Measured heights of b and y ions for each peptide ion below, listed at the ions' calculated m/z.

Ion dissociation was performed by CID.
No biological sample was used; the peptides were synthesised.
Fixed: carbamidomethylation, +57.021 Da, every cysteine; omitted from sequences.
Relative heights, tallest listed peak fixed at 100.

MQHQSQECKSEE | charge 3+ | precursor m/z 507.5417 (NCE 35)
148.060 | 6 "y1+"
199.086 | 2 "b3++"
260.106 | 5 "b2+"
277.103 | 2 "y2+"
306.632 | 5 "b5++"
326.634 | 7 "y5++"
364.135 | 2 "y3+"
370.661 | 16 "b6++"
391.155 | 6 "y6++"
397.165 | 3 "b3+"
435.182 | 27 "b7++"
455.185 | 4 "y7++"
492.230 | 24 "y4+"
515.197 | 2 "b8++"
525.224 | 12 "b4+"
579.245 | 5 "b9++"
612.256 | 12 "b5+"
622.761 | 20 "b10++"
631.259 | 12 "y10++"
652.261 | 42 "y5+"
687.282 | 100 "b11++"
695.289 | 12 "y11++"
740.314 | 8 "b6+"
781.303 | 30 "y6+"
869.357 | 5 "b7+"
909.362 | 2 "y7+"
996.394 | 1 "y8+"
1029.388 | 2 "b8+"
1157.483 | 1 "b9+"

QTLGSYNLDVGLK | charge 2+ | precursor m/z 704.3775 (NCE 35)
230.114 | 12 "b2+"
260.197 | 3 "y2+"
317.218 | 41 "y3+"
343.198 | 8 "b3+"
400.219 | 4 "b4+"
416.287 | 52 "y4+"
461.256 | 3 "y8++"
487.251 | 5 "b5+"
504.772 | 2 "y9++"
531.314 | 48 "y5+"
533.282 | 12 "y10++"
589.824 | 36 "y11++"
640.348 | 5 "y12++"
644.398 | 41 "y6+"
650.314 | 4 "b6+"
758.441 | 90 "y7+"
764.357 | 2 "b7+"
877.441 | 3 "b8+"
921.504 | 100 "y8+"
992.468 | 13 "b9+"
1008.536 | 38 "y9+"
1065.557 | 86 "y10+"
1091.537 | 6 "b10+"
1148.558 | 1 "b11+"
1178.642 | 50 "y11+"
1261.642 | 5 "b12+"
1279.689 | 2 "y12+"

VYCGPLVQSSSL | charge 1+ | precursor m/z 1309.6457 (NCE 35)
393.198 | 1 "y4+"
423.170 | 2 "b3+"
480.191 | 1 "b4+"
521.257 | 5 "y5+"
577.244 | 2 "b5+"
620.325 | 4 "y6+"
690.328 | 33 "b6+"
733.409 | 1 "y7+"
789.396 | 100 "b7+"
830.462 | 21 "y8+"
887.483 | 43 "y9+"
917.455 | 63 "b8+"
1004.487 | 22 "b9+"
1047.514 | 56 "y10+"
1091.519 | 31 "b10+"
1178.551 | 33 "b11+"
1210.577 | 5 "y11+"

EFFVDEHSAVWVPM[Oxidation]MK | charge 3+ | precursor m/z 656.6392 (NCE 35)
213.098 | 1 "y3++"
261.624 | 6 "y4++"
277.118 | 2 "b2+"
278.153 | 1 "y2+"
311.159 | 2 "y5++"
404.198 | 29 "y6++"
424.187 | 2 "b3+"
425.189 | 2 "y3+"
453.732 | 14 "y7++"
489.251 | 1 "y8++"
496.211 | 2 "b8++"
522.241 | 100 "y4+"
523.255 | 27 "b4+"
531.730 | 5 "b9++"
532.767 | 1 "y9++"
581.264 | 9 "b10++"
601.296 | 7 "y10++"
621.310 | 32 "y5+"
638.282 | 28 "b5+"
665.818 | 16 "y11++"
674.304 | 16 "b11++"
723.331 | 38 "y12++"
723.838 | 38 "b12++"
767.325 | 1 "b6+"
772.364 | 7 "b13++"
772.865 | 7 "y13++"
807.389 | 42 "y6+"
846.400 | 27 "y14++"
904.384 | 1 "b7+"
906.458 | 6 "y7+"
911.402 | 2 "b15++"
919.934 | 2 "y15++"
977.495 | 1 "y8+"
991.416 | 1 "b8+"
1062.453 | 4 "b9+"
1064.527 | 1 "y9+"
1161.521 | 7 "b10+"
1201.586 | 1 "y10+"
1330.628 | 4 "y11+"
1347.600 | 1 "b11+"
1446.669 | 1 "b12+"
1544.724 | 1 "y13+"

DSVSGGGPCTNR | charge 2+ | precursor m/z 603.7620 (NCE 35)
175.119 | 1 "y1+"
203.066 | 3 "b2+"
289.162 | 9 "y2+"
302.135 | 10 "b3+"
352.661 | 1 "y6++"
381.172 | 2 "y7++"
389.167 | 22 "b4+"
390.210 | 17 "y3+"
409.682 | 2 "y8++"
446.188 | 5 "b5+"
453.198 | 40 "y9++"
502.733 | 53 "y10++"
503.210 | 53 "b6+"
546.249 | 5 "y11++"
550.240 | 3 "y4+"
560.231 | 14 "b7+"
647.293 | 44 "y5+"
657.284 | 1 "b8+"
704.314 | 40 "y6+"
761.336 | 45 "y7+"
817.315 | 6 "b9+"
818.357 | 79 "y8+"
905.389 | 100 "y9+"
918.362 | 6 "b10+"
1004.458 | 2 "y10+"
1032.405 | 4 "b11+"

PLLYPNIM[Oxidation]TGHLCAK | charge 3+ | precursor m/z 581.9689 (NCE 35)
211.144 | 12 "b2+"
218.150 | 1 "y2+"
246.136 | 1 "y4++"
314.665 | 1 "y5++"
324.228 | 10 "b3+"
343.176 | 1 "y6++"
378.181 | 2 "y3+"
393.700 | 1 "y7++"
467.218 | 2 "y8++"
487.292 | 9 "b4+"
491.265 | 2 "y4+"
523.760 | 3 "y9++"
584.344 | 1 "b5+"
627.321 | 1 "b11++"
628.324 | 2 "y5+"
629.308 | 93 "y11++"
683.863 | 1 "b12++"
685.345 | 3 "y6+"
698.387 | 3 "b6+"
710.839 | 58 "y12++"
763.878 | 1 "b13++"
767.381 | 100 "y13++"
786.393 | 4 "y7+"
799.397 | 2 "b14++"
811.471 | 2 "b7+"
823.923 | 16 "y14++"
933.428 | 3 "y8+"
958.507 | 1 "b8+"
1046.512 | 1 "y9+"
1059.554 | 1 "b9+"
1116.576 | 1 "b10+"
1160.555 | 1 "y10+"
1257.608 | 1 "y11+"
1420.671 | 1 "y12+"

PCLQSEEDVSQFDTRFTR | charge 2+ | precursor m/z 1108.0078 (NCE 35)
371.175 | 5 "b3+"
423.235 | 7 "y3+"
499.233 | 17 "b4+"
579.289 | 2 "y9++"
579.336 | 2 "y4+"
586.265 | 4 "b5+"
628.823 | 7 "y10++"
680.384 | 100 "y5+"
686.336 | 2 "y11++"
715.308 | 7 "b6+"
750.857 | 7 "y12++"
795.411 | 5 "y6+"
815.379 | 3 "y13++"
844.351 | 11 "b7+"
858.895 | 4 "y14++"
896.894 | 1 "b15++"
922.924 | 3 "y15++"
942.479 | 13 "y7+"
959.378 | 63 "b8+"
970.428 | 5 "b16++"
979.466 | 15 "y16++"
1020.952 | 2 "b17++"
1058.446 | 13 "b9+"
1059.481 | 10 "y17++"
1070.538 | 4 "y8+"
1145.478 | 4 "b10+"
1157.570 | 8 "y9+"
1256.638 | 83 "y10+"
1273.536 | 5 "b11+"
1371.665 | 14 "y11+"
1420.605 | 4 "b12+"
1500.708 | 9 "y12+"
1535.632 | 65 "b13+"
1629.750 | 1 "y13+"
1716.782 | 2 "y14+"
1792.781 | 3 "b15+"
1939.849 | 1 "b16+"

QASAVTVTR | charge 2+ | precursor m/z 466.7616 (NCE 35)
175.119 | 3 "y1+"
200.103 | 6 "b2+"
238.645 | 1 "y4++"
276.167 | 20 "y2+"
287.135 | 1 "b3+"
288.179 | 1 "y5++"
358.172 | 2 "b4+"
367.214 | 4 "y7++"
375.235 | 18 "y3+"
457.241 | 2 "b5+"
476.283 | 100 "y4+"
558.288 | 1 "b6+"
575.351 | 26 "y5+"
646.388 | 5 "y6+"
657.357 | 1 "b7+"
733.420 | 17 "y7+"
758.404 | 1 "b8+"
804.457 | 1 "y8+"

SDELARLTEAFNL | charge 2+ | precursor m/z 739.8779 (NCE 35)
246.145 | 17 "y2+"
332.109 | 2 "b3+"
393.211 | 21 "b7++"
393.213 | 21 "y3+"
443.735 | 1 "b8++"
445.193 | 5 "b4+"
464.250 | 19 "y4+"
482.267 | 1 "y8++"
508.256 | 1 "b9++"
516.230 | 3 "b5+"
543.775 | 15 "b10++"
574.327 | 6 "y10++"
593.293 | 18 "y5+"
617.309 | 29 "b11++"
638.848 | 5 "y11++"
672.331 | 11 "b6+"
674.331 | 100 "b12++"
694.341 | 11 "y6+"
696.362 | 3 "y12++"
785.415 | 19 "b7+"
807.425 | 5 "y7+"
886.463 | 40 "b8+"
963.526 | 7 "y8+"
1015.505 | 66 "b9+"
1034.563 | 5 "y9+"
1086.543 | 73 "b10+"
1147.647 | 2 "y10+"
1233.611 | 80 "b11+"
1276.690 | 1 "y11+"
1347.654 | 1 "b12+"

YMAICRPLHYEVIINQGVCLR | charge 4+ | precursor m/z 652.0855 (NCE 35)
224.620 | 2 "y3++"
274.155 | 4 "y4++"
288.203 | 5 "y2+"
295.111 | 3 "b2+"
302.665 | 4 "y5++"
366.695 | 3 "y6++"
381.525 | 1 "b9+++"
398.186 | 3 "b6++"
423.716 | 12 "y7++"
446.712 | 2 "b7++"
448.234 | 72 "y3+"
479.232 | 1 "b4+"
480.258 | 6 "y8++"
503.254 | 1 "b8++"
534.280 | 1 "y13+++"
547.302 | 24 "y4+"
549.611 | 5 "b13+++"
571.784 | 3 "b9++"
586.334 | 2 "y10++"
587.306 | 16 "b14+++"
604.324 | 66 "y5+"
604.326 | 66 "y15+++"
625.320 | 16 "b15+++"
639.263 | 10 "b5+"
650.856 | 1 "y11++"
653.315 | 1 "b10++"
717.836 | 3 "b11++"
732.382 | 15 "y6+"
732.387 | 15 "y12++"
747.398 | 2 "y18+++"
767.371 | 22 "b12++"
771.077 | 4 "y19+++"
773.380 | 5 "b19+++"
795.364 | 1 "b6+"
814.757 | 2 "y20+++"
823.913 | 100 "b13++"
846.425 | 14 "y7+"
857.459 | 2 "y14++"
880.455 | 74 "b14++"
892.417 | 1 "b7+"
905.985 | 3 "y15++"
937.476 | 27 "b15++"
1005.501 | 1 "b8+"
1064.051 | 1 "y17++"
1072.593 | 2 "y9+"
1079.550 | 1 "b18++"
1120.593 | 1 "y18++"
1171.662 | 1 "y10+"
1216.108 | 1 "b20++"
1646.818 | 1 "b13+"

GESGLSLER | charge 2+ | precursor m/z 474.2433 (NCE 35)
175.119 | 6 "y1+"
187.071 | 28 "b2+"
274.103 | 11 "b3+"
304.162 | 15 "y2+"
309.184 | 1 "y5++"
331.125 | 3 "b4+"
337.695 | 1 "y6++"
381.211 | 32 "y7++"
417.246 | 24 "y3+"
444.209 | 44 "b5+"
504.278 | 93 "y4+"
531.241 | 12 "b6+"
617.362 | 15 "y5+"
644.325 | 8 "b7+"
674.383 | 31 "y6+"
761.415 | 100 "y7+"
773.368 | 6 "b8+"

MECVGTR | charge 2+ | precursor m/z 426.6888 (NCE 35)
175.119 | 8 "y1+"
261.090 | 49 "b2+"
276.167 | 5 "y2+"
296.647 | 12 "y5++"
333.188 | 70 "y3+"
361.169 | 4 "y6++"
421.121 | 22 "b3+"
432.257 | 10 "y4+"
520.189 | 22 "b4+"
577.211 | 2 "b5+"
592.287 | 100 "y5+"
678.259 | 3 "b6+"
721.330 | 13 "y6+"

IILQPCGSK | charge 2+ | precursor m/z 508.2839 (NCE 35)
147.113 | 1 "y1+"
226.102 | 1 "y4++"
227.175 | 33 "b2+"
234.145 | 1 "y2+"
291.166 | 1 "y3+"
340.259 | 9 "b3+"
395.200 | 22 "y7++"
451.197 | 1 "y4+"
451.742 | 3 "y8++"
468.318 | 16 "b4+"
548.250 | 50 "y5+"
565.371 | 1 "b5+"
676.308 | 20 "y6+"
725.401 | 1 "b6+"
782.423 | 1 "b7+"
789.392 | 100 "y7+"
869.455 | 1 "b8+"
902.476 | 3 "y8+"

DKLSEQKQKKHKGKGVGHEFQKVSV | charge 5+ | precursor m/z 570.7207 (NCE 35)
179.110 | 1 "b3++"
205.118 | 30 "y2+"
244.129 | 29 "b2+"
277.152 | 3 "b7+++"
287.148 | 1 "b5++"
304.187 | 8 "y3+"
319.838 | 1 "b8+++"
325.175 | 4 "y8+++"
344.182 | 5 "y9+++"
351.177 | 11 "b6++"
354.208 | 34 "y6++"
357.213 | 33 "b3+"
362.536 | 1 "b9+++"
377.205 | 3 "y10+++"
396.212 | 4 "y11+++"
405.235 | 8 "b10+++"
415.224 | 39 "b7++"
418.729 | 6 "y7++"
432.282 | 32 "y4+"
444.245 | 10 "b4+"
450.921 | 5 "b11+++"
479.254 | 8 "b8++"
487.259 | 22 "y8++"
493.619 | 100 "b12+++"
500.616 | 50 "y14+++"
512.627 | 58 "b13+++"
515.769 | 25 "y9++"
543.301 | 52 "b9++"
546.302 | 64 "y15+++"
560.340 | 86 "y5+"
565.304 | 1 "y10++"
574.332 | 2 "b15+++"
589.000 | 22 "y16+++"
593.814 | 28 "y11++"
607.349 | 36 "b10++"
607.355 | 36 "b16+++"
626.362 | 25 "b17+++"
657.862 | 78 "y12++"
674.385 | 45 "y18+++"
675.878 | 24 "b11++"
686.373 | 99 "y13++"
701.346 | 40 "b6+"
707.409 | 69 "y6+"
715.063 | 54 "b19+++"
750.420 | 23 "y14++"
759.769 | 15 "y20+++"
764.085 | 28 "b20+++"
768.436 | 33 "b13++"
802.784 | 19 "y21+++"
806.772 | 38 "b21+++"
829.441 | 24 "b7+"
832.484 | 9 "b14++"
836.451 | 29 "y7+"
849.470 | 28 "b22+++"
860.995 | 1 "b15++"
869.489 | 5 "y23+++"
882.493 | 4 "b23+++"
882.997 | 4 "y16++"
910.529 | 7 "b16++"
911.503 | 5 "b24+++"
912.187 | 2 "y24+++"
947.044 | 1 "y17++"
957.500 | 3 "b8+"
973.510 | 4 "y8+"
1007.569 | 1 "b18++"
1030.532 | 1 "y9+"
1085.595 | 3 "b9+"
1129.600 | 1 "y10+"
1145.624 | 1 "b20++"
1186.621 | 1 "y11+"
1209.654 | 1 "b21++"
1213.690 | 1 "b10+"
1314.716 | 1 "y12+"
1350.749 | 1 "b11+"
1371.738 | 1 "y13+"
1535.865 | 1 "b13+"